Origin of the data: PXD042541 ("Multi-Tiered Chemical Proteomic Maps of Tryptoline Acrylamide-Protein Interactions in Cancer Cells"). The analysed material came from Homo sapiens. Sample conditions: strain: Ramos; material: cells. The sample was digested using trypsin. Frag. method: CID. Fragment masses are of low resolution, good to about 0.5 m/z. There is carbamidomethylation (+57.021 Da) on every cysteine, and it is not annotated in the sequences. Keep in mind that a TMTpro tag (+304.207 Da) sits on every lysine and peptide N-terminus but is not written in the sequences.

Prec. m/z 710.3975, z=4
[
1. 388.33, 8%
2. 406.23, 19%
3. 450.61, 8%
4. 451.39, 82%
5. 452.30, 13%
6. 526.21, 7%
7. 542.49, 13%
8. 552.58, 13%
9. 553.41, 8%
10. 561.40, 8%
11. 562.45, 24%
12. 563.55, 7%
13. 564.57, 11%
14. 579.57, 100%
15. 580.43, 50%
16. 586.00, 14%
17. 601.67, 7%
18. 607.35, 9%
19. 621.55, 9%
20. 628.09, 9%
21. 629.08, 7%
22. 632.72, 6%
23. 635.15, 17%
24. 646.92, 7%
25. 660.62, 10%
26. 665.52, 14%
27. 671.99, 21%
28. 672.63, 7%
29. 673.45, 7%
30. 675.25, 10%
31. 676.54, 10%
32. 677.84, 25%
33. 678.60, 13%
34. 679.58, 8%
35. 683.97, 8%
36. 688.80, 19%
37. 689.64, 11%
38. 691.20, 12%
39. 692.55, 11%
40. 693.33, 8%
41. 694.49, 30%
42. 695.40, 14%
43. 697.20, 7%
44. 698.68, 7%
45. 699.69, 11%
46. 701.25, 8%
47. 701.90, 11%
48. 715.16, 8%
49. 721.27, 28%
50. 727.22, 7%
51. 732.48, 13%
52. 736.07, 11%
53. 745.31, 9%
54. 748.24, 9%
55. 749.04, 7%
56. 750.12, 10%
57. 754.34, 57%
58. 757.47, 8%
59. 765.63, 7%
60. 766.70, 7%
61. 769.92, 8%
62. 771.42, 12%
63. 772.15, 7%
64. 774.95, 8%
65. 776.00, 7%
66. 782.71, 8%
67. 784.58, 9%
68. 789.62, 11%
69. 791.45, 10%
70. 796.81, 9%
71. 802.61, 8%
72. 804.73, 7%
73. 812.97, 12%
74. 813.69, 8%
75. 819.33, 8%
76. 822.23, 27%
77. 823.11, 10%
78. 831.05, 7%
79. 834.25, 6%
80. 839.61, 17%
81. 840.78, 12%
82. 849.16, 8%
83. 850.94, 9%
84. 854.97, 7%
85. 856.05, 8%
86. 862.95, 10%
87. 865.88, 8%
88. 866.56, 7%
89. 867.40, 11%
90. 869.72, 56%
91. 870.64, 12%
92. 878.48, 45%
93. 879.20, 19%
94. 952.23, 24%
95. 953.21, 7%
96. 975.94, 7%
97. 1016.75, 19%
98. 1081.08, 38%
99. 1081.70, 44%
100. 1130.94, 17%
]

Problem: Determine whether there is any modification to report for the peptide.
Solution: No, nothing to report.

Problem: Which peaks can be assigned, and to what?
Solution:
- y1 +K, 451.39
- y2 +Q, 579.57
- b4, 757.47
- b8++, 607.35
- b9++ +E, 671.99
- b10++ +Q, 736.07
- b11++ +A, 771.42
- b12++ +T, 822.23
- b13++ +I, 878.48
- b14++ +F, 952.23
- b15++ +E, 1016.75
- b16++ +E, 1081.08
- b17++ +V, 1130.94
- y2-H2O, 561.40
- b13-H2O++, 869.72
- y1 isotope, 452.30
- y2 isotope, 580.43

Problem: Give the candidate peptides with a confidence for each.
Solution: HLTTLTNQEQATIFEEVQK (confidence 99%)

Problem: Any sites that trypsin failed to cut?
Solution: None.

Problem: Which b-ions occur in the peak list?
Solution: b4, b8, b9, b10, b11, b12, b13, b14, b15, b16 and b17.

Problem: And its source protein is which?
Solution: TBC1 domain family member 1 (TBC1D1, Q86TI0), residues 417 to 435.

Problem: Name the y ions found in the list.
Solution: y1 and y2.